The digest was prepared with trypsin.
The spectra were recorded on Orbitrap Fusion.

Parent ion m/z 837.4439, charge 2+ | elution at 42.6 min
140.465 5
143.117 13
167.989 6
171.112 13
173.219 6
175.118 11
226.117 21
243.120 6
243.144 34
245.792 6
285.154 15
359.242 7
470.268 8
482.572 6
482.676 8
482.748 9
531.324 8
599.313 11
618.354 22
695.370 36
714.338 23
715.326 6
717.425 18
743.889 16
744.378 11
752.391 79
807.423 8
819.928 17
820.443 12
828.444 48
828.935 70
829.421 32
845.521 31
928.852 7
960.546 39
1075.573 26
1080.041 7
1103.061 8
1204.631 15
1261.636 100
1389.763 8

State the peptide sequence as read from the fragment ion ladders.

The neutral mass is 1672.873 Da for the 2+ precursor at m/z 837.4439.

Stepping through the y ions from the C-terminus, beginning from water plus a proton (19.018):
y1 175.118: +156.100 = R
y3 359.242: +184.124 = a gap (could be A + L/I, in either order)
y5 531.324: +172.082 = a gap (could be A + T, in either order)
y6 618.354: +87.030 = S
y7 717.425: +99.071 = V
y8 845.521: +128.096 = K
y9 960.546: +115.025 = D
y10 1075.573: +115.027 = D
y 1261.636: +186.063 = a gap (could be W, or A + D, or E + G, in either order)
Final y -> MH+: 412.24 = unidentified residues

b ions: N-terminus first, starting mass one proton (1.007):
b2 171.112: +170.105 = a gap (could be A + V, or G + L/I, in either order)
b3 285.154: +114.042 = N
b5 470.268: +185.114 = a gap (could be G + K, in either order)
b6 599.313: +129.045 = E
b7 714.338: +115.025 = D

Across the two ladders, b 285.154 to the complement of y 1261.636: 128.10 = K
Across the two ladders, b 470.268 to the complement of y 1261.636: 57.02 = G

Sequence with mass gaps: <gap 170.105>NKGEDDKVS<gap 172.082><gap 184.124>R.

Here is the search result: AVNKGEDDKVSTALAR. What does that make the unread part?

170.105 = AV (calculated 170.106)
172.082 = TA (calculated 172.085)
184.124 = LA (calculated 184.121)
Peptide mass: 1672.874 Da (calculated).

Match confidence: almost certain
Ions assigned:
- 175.118: y1 +R
- 359.242: y3 +LA
- 531.324: y5 +TA
- 618.354: y6 +S
- 717.425: y7 +V
- 845.521: y8 +K
- 960.546: y9 +D
- 1075.573: y10 +D
- 1261.636: y12 +GE
- 695.370: y13++ +K
- 752.391: y14++ +N
- 171.112: b2 +AV
- 285.154: b3 +N
- 470.268: b5 +KG
- 599.313: b6 +E
- 714.338: b7 +D
- 143.117: a2
- 828.444: precursor-H2O++
- 828.935: precursor-NH3++
- 243.144: int(NK)